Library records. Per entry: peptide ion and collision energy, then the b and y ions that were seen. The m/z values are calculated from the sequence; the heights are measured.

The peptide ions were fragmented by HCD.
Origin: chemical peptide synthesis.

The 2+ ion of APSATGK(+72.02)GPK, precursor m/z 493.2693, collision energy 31
• 147.113 [821] = y1
• 169.097 [366] = b2
• 244.166 [587] = y2
• 256.129 [258] = b3
• 301.187 [209] = y3
• 327.166 [148] = b4
• 457.751 [999] = y9^2
• 558.325 [50] = y5
• 659.372 [394] = y6
• 730.409 [347] = y7
• 817.441 [818] = y8
• 839.426 [185] = b9
• 914.494 [191] = y9

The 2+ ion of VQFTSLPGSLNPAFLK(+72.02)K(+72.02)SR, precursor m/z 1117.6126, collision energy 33
• 175.119 [108] = y1
• 228.134 [267] = b2
• 262.151 [44] = y2
• 375.203 [75] = b3
• 462.267 [78] = y3
• 1090.625 [263] = y8
• 1204.668 [144] = y9
• 1461.806 [76] = y12
• 1558.859 [999] = y13
• 1671.943 [68] = y14
• 1758.975 [48] = y15

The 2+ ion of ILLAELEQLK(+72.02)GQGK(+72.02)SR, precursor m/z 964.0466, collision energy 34
• 175.119 [142] = y1
• 227.175 [607] = b2
• 262.151 [195] = y2
• 340.259 [215] = b3
• 411.297 [91] = b4
• 462.267 [68] = y3
• 519.289 [331] = y4
• 540.339 [173] = b5
• 573.317 [8] = y9^2
• 647.347 [119] = y5
• 653.423 [56] = b6
• 704.369 [999] = y6
• 782.466 [56] = b7
• 904.485 [662] = y7
• 910.524 [84] = b8
• 1017.569 [415] = y8
• 1023.608 [46] = b9
• 1145.627 [466] = y9
• 1274.670 [553] = y10
• 1387.754 [330] = y11
• 1516.797 [222] = y12
• 1587.834 [205] = y13
• 1700.918 [92] = y14

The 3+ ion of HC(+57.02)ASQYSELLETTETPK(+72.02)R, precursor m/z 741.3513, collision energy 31
• 175.119 [659] = y1
• 236.648 [51] = y3^2
• 287.171 [55] = y4^2
• 402.217 [10] = y6^2
• 472.288 [545] = y3
• 573.336 [964] = y4
• 573.804 [28] = y9^2
• 630.346 [74] = y10^2
• 659.790 [97] = b11^2
• 702.378 [728] = y5
• 803.426 [580] = y6
• 883.944 [53] = y14^2
• 904.473 [880] = y7
• 963.362 [6] = b8
• 1024.468 [29] = b17^2
• 1033.516 [999] = y8
• 1076.447 [92] = b9
• 1146.600 [89] = y9
• 1259.684 [83] = y10
• 1318.573 [17] = b11

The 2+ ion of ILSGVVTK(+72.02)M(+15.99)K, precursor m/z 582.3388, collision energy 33
• 147.113 [60] = y1
• 227.175 [396] = b2
• 294.148 [261] = y2
• 314.207 [55] = b3
• 347.694 [21] = y5^2
• 371.229 [22] = b4
• 397.228 [10] = y6^2
• 469.255 [7] = y8^2
• 470.297 [25] = b5
• 494.264 [145] = y3
• 525.797 [9] = y9^2
• 569.366 [5] = b6
• 595.312 [352] = y4
• 694.380 [428] = y5
• 793.449 [68] = y6
• 850.470 [211] = y7
• 937.502 [999] = y8
• 1050.586 [138] = y9

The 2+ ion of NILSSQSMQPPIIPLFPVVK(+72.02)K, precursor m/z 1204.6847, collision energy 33
• 147.113 [106] = y1
• 228.134 [721] = b2
• 341.218 [420] = b3
• 347.229 [293] = y2
• 428.250 [186] = b4
• 446.297 [290] = y3
• 642.419 [961] = y5
• 730.373 [92] = b7
• 789.487 [243] = y6
• 999.624 [882] = y8
• 1112.708 [146] = y9
• 1419.897 [999] = y12
• 1506.798 [339] = b14

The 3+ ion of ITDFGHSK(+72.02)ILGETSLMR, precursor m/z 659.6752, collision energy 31
• 175.119 [999] = y1
• 215.139 [321] = b2
• 306.159 [51] = y2
• 330.166 [95] = b3
• 419.243 [135] = y3
• 477.234 [19] = b4
• 479.735 [13] = b8^2
• 506.276 [72] = y4
• 510.281 [23] = y9^2
• 534.256 [17] = b5
• 536.277 [68] = b9^2
• 607.323 [165] = y5
• 722.385 [67] = y12^2
• 736.366 [75] = y6
• 736.375 [75] = b13^2
• 750.896 [14] = y13^2
• 758.347 [11] = b7
• 793.387 [180] = y7
• 824.430 [23] = y14^2
• 881.943 [74] = y15^2
• 906.471 [128] = y8
• 932.467 [87] = y16^2
• 958.463 [44] = b8
• 1019.555 [122] = y9
• 1071.547 [111] = b9
• 1184.631 [7] = b10
• 1219.672 [41] = y10
• 1306.703 [21] = y11
• 1500.784 [14] = y13

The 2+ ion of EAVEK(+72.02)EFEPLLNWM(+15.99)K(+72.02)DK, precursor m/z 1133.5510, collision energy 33
• 147.113 [68] = y1
• 201.087 [451] = b2
• 262.140 [65] = y2
• 300.155 [217] = b3
• 429.198 [189] = b4
• 462.256 [249] = y3
• 609.291 [250] = y4
• 629.314 [167] = b5
• 758.357 [114] = b6
• 795.371 [211] = y5
• 905.425 [62] = b7
• 909.413 [377] = y6
• 1022.498 [238] = y7
• 1034.468 [42] = b8
• 1135.582 [61] = y8
• 1232.634 [999] = y9
• 1361.677 [231] = y10
• 1508.745 [202] = y11
• 1637.788 [90] = y12

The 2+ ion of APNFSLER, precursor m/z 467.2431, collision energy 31
• 169.097 [251] = b2
• 175.119 [717] = y1
• 283.140 [126] = b3
• 304.162 [170] = y2
• 326.177 [183] = y5^2
• 417.246 [229] = y3
• 430.208 [31] = b4
• 431.725 [664] = y7^2
• 504.278 [496] = y4
• 630.325 [109] = b6
• 651.346 [427] = y5
• 759.367 [8] = b7
• 765.389 [999] = y6
• 862.442 [88] = y7